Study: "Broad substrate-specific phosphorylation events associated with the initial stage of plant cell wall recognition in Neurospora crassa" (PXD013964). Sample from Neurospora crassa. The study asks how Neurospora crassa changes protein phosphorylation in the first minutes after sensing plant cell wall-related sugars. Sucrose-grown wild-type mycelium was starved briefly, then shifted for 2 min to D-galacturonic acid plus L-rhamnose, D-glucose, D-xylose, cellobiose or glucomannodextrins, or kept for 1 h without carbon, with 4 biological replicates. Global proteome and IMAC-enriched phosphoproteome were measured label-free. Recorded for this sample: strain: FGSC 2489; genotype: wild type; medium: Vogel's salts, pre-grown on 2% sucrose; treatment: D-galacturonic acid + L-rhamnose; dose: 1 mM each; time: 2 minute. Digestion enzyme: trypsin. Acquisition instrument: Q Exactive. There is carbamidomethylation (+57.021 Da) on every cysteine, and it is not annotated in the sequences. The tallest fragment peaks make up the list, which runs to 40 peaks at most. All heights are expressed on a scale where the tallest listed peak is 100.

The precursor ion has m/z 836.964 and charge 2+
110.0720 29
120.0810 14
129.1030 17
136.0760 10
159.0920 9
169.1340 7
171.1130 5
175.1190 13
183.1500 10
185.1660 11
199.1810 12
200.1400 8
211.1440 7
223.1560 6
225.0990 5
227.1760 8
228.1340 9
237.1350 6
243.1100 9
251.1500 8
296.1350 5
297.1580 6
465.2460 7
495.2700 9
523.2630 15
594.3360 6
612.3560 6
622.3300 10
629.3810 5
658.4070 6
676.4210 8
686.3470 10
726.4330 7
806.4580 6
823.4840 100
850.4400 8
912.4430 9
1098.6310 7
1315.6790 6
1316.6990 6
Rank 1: NLSAHVLDPPPPLRF
Probability correct: 0.90
Next best: n/a
Formula: C78H121N21O20
Calculated monoisotopic mass: 1671.9097 Da
Share of listed intensity explained: 63%
Source protein: NADH dehydrogenase [ubiquinone] 1 beta subcomplex subunit 9 (NCU11258, A7UWA6)
Annotation:
110.0720 29 imm(H)
120.0810 14 imm(F)
129.1030 17 n/a
136.0760 10 n/a
159.0920 9 n/a
169.1340 7 n/a
171.1130 5 n/a
175.1190 13 n/a
183.1500 10 int(PL-CO)
185.1660 11 n/a
199.1810 12 n/a
200.1400 8 a2
211.1440 7 int(PL)
223.1560 6 n/a
225.0990 5 n/a
227.1760 8 n/a
228.1340 9 b2
237.1350 6 int(HV)
243.1100 9 n/a
251.1500 8 n/a
296.1350 5 int(SAH)
297.1580 6 b3-H2O
465.2460 7 b9-H2O²⁺
495.2700 9 a5
523.2630 15 b5
594.3360 6 a6
612.3560 6 y5-NH3
622.3300 10 b6
629.3810 5 y5
658.4070 6 int(PPPPLR)
676.4210 8 n/a
686.3470 10 n/a
726.4330 7 y6
806.4580 6 y7-NH3
823.4840 100 y7
850.4400 8 b8
912.4430 9 n/a
1098.6310 7 n/a
1315.6790 6 n/a
1316.6990 6 n/a